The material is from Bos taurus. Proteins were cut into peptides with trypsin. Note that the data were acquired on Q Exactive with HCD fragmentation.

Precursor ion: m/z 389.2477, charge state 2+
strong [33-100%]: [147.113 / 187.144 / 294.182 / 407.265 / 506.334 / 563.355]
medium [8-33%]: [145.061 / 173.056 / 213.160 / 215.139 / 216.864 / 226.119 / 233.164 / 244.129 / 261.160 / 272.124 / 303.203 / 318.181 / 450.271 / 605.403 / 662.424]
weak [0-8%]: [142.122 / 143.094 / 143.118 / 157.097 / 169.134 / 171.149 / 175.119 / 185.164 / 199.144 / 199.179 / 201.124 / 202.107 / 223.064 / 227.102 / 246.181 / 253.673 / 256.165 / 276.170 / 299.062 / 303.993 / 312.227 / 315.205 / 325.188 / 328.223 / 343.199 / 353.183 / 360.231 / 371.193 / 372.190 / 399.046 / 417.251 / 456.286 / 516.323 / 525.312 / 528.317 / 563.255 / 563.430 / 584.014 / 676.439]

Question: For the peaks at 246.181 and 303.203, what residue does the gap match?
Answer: A residue mass of 57.021, that of glycine (G), matches the observed gap of 57.022.

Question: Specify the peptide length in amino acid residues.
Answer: It has 7 residues.

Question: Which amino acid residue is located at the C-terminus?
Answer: Lysine, K.

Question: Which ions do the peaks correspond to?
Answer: y1 147.113; y2 246.181; y3 303.203; y4 450.271; y5 563.355; y6 676.439; b2 215.139; b3 328.223; a2 187.144; int LFG 318.181; int LFGV 417.251

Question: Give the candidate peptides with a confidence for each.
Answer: TILFGVK
Probability: 99%
Not ruled out: none
Probable co-eluting peptide: DGVVLFK, charge 2, m/z 389.23; its peaks: b2 173.056; b3 272.124; y2 294.182; b4 371.193; y3 407.265; y4 506.334; y5 605.403; y6 662.424